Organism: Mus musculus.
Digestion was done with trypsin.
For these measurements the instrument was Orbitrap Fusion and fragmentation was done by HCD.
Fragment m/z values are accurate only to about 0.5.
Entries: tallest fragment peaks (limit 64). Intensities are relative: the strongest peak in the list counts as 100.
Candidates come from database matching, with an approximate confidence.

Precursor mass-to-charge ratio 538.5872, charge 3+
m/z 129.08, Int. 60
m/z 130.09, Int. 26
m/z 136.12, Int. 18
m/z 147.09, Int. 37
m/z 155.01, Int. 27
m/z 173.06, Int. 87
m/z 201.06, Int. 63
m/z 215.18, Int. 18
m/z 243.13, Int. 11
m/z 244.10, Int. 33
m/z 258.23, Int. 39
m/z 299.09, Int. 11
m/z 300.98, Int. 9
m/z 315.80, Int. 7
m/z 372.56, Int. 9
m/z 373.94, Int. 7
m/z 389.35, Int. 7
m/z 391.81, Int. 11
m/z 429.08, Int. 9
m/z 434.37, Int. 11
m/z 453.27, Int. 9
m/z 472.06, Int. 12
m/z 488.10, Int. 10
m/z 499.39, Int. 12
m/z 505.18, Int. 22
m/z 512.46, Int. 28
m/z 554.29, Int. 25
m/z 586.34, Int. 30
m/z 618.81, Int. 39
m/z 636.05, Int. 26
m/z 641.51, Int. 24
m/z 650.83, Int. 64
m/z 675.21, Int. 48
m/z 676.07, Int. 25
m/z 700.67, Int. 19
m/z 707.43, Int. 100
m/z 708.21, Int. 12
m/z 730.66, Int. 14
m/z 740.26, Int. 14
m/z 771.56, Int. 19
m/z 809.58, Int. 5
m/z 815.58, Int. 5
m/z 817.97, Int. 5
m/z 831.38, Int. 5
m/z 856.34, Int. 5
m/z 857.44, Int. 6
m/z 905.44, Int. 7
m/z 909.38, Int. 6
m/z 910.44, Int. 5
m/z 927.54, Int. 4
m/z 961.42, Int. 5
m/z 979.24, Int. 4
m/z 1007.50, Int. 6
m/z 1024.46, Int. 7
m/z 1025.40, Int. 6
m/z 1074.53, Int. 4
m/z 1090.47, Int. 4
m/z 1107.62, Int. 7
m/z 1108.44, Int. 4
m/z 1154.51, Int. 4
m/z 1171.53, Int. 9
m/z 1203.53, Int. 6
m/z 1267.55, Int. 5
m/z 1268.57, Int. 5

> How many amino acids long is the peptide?
13 residues long.

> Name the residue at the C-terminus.
Lysine (K).

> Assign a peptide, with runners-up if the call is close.
1. AEIEM(ox)DYSRNLEK (prob. 99%)

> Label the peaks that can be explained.
707.43 y11^2
173.06 a2
650.83 y10^2
201.06 b2
129.08 y1-H2O
147.09 y1
586.34 y9^2
136.12 Imm-Y
472.06 y11^3
1171.53 y9
373.94 y6^2
389.35 y3
1024.46 y8
1007.50 y8-NH3
909.38 y7
1154.51 y9-NH3

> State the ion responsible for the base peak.
Peak m/z 707.43 -> y11^2: the last 11 residues (IEMDYSRNLEK), charge 2+.